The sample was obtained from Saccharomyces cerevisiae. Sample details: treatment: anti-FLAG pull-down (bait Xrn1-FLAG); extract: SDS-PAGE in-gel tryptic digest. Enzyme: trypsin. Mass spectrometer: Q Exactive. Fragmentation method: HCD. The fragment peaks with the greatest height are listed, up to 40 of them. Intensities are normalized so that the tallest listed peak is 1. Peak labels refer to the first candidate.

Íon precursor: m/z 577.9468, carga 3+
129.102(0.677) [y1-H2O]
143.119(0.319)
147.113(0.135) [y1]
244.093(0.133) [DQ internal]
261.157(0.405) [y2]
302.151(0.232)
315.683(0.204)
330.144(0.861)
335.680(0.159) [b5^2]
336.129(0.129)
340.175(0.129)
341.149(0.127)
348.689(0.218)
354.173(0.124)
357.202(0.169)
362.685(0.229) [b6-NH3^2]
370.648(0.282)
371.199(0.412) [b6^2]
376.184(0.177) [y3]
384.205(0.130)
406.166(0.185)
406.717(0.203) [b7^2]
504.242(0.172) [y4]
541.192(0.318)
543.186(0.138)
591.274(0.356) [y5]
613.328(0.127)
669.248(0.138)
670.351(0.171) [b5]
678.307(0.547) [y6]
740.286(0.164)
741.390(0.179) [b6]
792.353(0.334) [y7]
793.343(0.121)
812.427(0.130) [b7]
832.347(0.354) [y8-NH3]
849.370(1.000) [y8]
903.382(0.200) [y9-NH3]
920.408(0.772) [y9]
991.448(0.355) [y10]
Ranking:
- LK(+57.02)DQQAAAGNSSQDNK	0.40
- LKD(+57.02)QQAAAGNSSQDNK	0.20
- (+57.02)-LKDQQAAAGNSSQDNK	0.10
- anything else	0.30
The site of the modification is ambiguous.